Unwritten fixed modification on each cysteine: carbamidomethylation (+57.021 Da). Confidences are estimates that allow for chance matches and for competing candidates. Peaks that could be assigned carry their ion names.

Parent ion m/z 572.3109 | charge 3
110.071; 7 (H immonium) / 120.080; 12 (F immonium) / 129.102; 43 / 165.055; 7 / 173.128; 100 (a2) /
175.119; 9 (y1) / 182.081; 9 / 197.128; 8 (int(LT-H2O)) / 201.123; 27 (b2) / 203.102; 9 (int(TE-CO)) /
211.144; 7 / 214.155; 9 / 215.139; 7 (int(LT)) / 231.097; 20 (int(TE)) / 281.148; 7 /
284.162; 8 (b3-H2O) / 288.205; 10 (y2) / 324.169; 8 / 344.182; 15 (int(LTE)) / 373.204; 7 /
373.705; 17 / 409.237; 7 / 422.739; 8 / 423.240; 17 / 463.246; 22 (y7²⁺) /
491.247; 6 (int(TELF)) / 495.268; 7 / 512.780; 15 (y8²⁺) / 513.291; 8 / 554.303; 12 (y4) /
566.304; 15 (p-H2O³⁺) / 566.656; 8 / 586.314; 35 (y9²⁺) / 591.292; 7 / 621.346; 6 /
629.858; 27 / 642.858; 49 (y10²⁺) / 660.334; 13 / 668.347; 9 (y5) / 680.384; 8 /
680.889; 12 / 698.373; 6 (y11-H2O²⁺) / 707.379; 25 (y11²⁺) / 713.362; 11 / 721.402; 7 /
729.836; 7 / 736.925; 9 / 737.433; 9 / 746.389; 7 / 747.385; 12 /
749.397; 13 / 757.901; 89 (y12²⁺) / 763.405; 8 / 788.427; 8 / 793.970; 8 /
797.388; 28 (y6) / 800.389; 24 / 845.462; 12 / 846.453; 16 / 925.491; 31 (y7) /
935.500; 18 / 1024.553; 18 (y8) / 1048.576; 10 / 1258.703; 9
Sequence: SLTELFVKENHELR (confidence 0.99)
Monoisotopic mass: 1713.9050 Da
Precursor mass error: +3.4 ppm
Intensity explained: 58%
Species: Homo sapiens
Observed mass: 1713.911 Da
Residues the ladder does not order: S1-L2, H11-E12

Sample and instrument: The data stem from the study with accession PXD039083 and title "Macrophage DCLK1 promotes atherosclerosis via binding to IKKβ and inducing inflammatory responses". Sample source (organism): Homo sapiens. Proteins were cut into peptides with trypsin. Recorded with HCD fragmentation (instrument: Q Exactive Plus).